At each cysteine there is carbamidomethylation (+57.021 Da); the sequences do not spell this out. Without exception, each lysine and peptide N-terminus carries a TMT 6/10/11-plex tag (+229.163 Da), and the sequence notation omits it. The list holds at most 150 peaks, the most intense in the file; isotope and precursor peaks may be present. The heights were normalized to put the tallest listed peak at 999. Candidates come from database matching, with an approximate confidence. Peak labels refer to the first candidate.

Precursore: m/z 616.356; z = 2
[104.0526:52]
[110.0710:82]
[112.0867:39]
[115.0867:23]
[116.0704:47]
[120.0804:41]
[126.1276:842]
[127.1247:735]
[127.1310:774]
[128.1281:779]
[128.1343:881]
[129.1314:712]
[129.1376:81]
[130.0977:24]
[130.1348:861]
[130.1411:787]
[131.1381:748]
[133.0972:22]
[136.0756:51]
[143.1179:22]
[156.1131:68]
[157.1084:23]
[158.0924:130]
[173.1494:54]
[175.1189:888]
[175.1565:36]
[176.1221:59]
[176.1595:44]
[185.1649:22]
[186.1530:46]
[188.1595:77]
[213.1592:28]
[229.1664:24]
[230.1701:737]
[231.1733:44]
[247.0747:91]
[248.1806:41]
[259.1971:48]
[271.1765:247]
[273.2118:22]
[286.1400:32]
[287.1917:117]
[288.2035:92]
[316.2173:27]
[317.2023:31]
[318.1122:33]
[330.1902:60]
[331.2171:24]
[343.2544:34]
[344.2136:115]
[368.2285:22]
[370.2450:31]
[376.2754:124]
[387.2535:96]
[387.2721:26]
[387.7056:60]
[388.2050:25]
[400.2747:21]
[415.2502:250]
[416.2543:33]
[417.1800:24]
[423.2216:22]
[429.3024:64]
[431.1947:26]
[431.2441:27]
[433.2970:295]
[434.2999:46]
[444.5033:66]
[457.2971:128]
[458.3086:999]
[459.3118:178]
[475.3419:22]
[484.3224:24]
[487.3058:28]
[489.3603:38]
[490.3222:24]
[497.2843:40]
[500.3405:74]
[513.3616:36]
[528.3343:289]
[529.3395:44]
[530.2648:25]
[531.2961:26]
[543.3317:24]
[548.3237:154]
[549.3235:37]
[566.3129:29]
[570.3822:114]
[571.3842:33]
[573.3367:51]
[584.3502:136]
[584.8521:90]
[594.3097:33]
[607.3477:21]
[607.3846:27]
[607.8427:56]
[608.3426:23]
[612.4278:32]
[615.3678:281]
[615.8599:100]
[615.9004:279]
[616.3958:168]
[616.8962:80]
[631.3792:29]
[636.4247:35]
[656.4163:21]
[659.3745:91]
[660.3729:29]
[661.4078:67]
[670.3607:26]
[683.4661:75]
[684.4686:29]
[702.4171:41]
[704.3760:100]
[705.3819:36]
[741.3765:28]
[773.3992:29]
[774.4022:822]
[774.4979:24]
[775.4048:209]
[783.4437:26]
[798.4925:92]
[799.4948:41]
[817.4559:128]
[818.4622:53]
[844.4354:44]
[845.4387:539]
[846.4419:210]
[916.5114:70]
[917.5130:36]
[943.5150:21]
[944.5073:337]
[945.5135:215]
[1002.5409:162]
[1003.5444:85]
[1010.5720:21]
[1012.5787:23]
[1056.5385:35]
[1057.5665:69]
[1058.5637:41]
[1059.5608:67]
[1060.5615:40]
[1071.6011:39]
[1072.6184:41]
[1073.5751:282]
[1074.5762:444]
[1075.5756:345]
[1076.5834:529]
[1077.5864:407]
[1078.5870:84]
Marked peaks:
175.1189,y1+ +R
288.2035,y2+ +I
387.2721,y3+ +V
458.3086,y4+ +A
573.3367,y5+ +D
704.3760,y6+ +M
817.4559,y7+ +I
287.1917,b1+ +G
415.2502,b2+ +Q
528.3343,b3+ +I
659.3745,b4+ +M
774.4022,b5+ +D
845.4387,b6+ +A
944.5073,b7+ +V
157.1084,y1-H2O+
158.0924,y1-NH3+
271.1765,y2-NH3+
370.2450,y3-NH3+
259.1971,a1+
387.2535,a2+
500.3405,a3+
631.3792,a4+
916.5114,a7+
607.3477,precursor-H2O++
607.8427,precursor-NH3++
185.1649,int. VI-CO
213.1592,int. VI
247.0747,int. MD
286.1400,int. DAV
318.1122,int. MDA
417.1800,int. MDAV
431.1947,int. IMDA
104.0526,imm(M)
112.0867,imm(R-NH3)
230.1701,tag ion
126.1276,reporter
127.1247,reporter
127.1310,reporter
128.1281,reporter
128.1343,reporter
129.1314,reporter
129.1376,reporter
130.1348,reporter
130.1411,reporter
131.1381,reporter
176.1221,y1+ M+1
231.1733,tag ion M+1
416.2543,b2+ M+1
459.3118,y4+ M+1
529.3395,b3+ M+1
608.3426,precursor-NH3++ M+1
660.3729,b4+ M+1
705.3819,y6+ M+1
775.4048,b5+ M+1
818.4622,y7+ M+1
846.4419,b6+ M+1
917.5130,a7+ M+1
945.5135,b7+ M+1
Peptide candidates:
* GQIMDAVIR - confident, 99%
Modified residues: only the fixed ones
Formula: C50[13C]4H95N14[15N]O15S
Monoisotopic mass: 1230.6957 Da
Cleavages seen: 8 of 8
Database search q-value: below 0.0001
Taxon: Rattus norvegicus

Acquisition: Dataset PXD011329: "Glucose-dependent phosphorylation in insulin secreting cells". The sample was obtained from Rattus norvegicus. The protease here was trypsin. Measurements were performed with LTQ Orbitrap Elite as the instrument.